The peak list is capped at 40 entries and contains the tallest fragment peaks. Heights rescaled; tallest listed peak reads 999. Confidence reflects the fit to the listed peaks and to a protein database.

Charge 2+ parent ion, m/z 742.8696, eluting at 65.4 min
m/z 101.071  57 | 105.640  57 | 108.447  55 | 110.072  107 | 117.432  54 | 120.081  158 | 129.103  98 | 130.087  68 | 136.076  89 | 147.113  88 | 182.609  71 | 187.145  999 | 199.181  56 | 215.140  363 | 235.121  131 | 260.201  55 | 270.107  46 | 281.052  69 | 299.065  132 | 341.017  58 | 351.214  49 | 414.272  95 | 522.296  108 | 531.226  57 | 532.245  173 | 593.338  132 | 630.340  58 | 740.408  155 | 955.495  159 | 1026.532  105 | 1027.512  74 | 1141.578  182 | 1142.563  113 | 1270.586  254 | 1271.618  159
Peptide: TLEDASQFADFIK
Estimated confidence: almost certain
Close rivals: none found
Intensity explained: 60% | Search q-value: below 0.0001 | Precursor neutral mass: 1483.725 Da | Stretches of unproven order: T1-L2, E3-D4, S6-Q7, D10-F11
What each peak is: {"101.07": "imm(Q)", "120.08": "imm(F)", "129.10": "y1-18", "130.09": "y1-17", "147.11": "y1", "187.15": "a2", "215.14": "b2", "260.20": "y2", "522.30": "y4", "593.34": "y5", "740.41": "y6", "955.50": "y8", "1026.53": "y9", "1270.59": "y11"}

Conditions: The sample was obtained from Saccharomyces cerevisiae. Conditions of this sample: material: mitochondria; genotype: wild type; method: Orbitrap Exploris 480, DDA positive mode. enzyme=trypsin. The fragments were produced by HCD.